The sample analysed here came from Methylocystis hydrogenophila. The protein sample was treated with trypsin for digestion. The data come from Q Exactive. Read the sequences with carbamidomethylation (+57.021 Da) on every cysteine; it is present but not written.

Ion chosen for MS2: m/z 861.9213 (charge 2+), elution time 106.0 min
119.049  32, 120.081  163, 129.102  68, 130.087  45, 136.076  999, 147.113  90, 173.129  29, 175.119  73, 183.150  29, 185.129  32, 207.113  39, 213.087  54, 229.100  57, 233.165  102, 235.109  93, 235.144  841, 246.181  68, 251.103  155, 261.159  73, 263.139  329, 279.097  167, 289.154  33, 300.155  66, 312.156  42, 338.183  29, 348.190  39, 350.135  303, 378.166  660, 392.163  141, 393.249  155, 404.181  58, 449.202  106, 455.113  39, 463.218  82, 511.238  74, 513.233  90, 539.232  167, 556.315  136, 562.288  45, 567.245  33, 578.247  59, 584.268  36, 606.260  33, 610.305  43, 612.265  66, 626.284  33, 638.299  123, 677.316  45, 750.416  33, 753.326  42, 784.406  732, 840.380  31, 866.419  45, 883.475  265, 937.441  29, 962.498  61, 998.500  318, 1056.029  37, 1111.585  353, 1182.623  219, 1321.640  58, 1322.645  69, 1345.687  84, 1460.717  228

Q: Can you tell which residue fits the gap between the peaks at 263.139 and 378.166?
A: The difference is 115.027, which corresponds to aspartate (D), residue mass 115.027.

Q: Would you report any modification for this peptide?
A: None.

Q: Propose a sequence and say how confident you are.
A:
- YVDYALDVPMYFVK (prob. 99%)

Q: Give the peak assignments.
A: immonium Y 136.08; a(2) 235.14; y(6) 784.41; b(3) 378.17; y(9) 1111.59; b(2) 263.14; y(8) 998.50; internal-DYA 350.14; y(7) 883.48; y(12) 1460.72; y(10) 1182.62; internal-DY 279.10; internal-PMYF 539.23; immonium F 120.08; internal-DY-CO 251.10; y(3) 393.25; internal-PMY 392.16; y(4) 556.32; internal-PMYFV 638.30; internal-VDYA 449.20; internal-YA 235.11; y(1) 147.11; y(11) 1345.69; internal-DYAL 463.22; y(1)-H2O 129.10; y(2) 246.18; b(5) 612.27; internal-ALD 300.16; internal-PM 229.10; y(1)-NH3 130.09; internal-DVP 312.16; internal-YAL 348.19; internal-YA-CO 207.11; a(5) 584.27; internal-AL 185.13; b(7) 840.38

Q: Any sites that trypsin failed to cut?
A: No missed sites.

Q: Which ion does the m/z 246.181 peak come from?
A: The peak at m/z 246.181 is y(2): the last 2 residues (VK), charge 1+.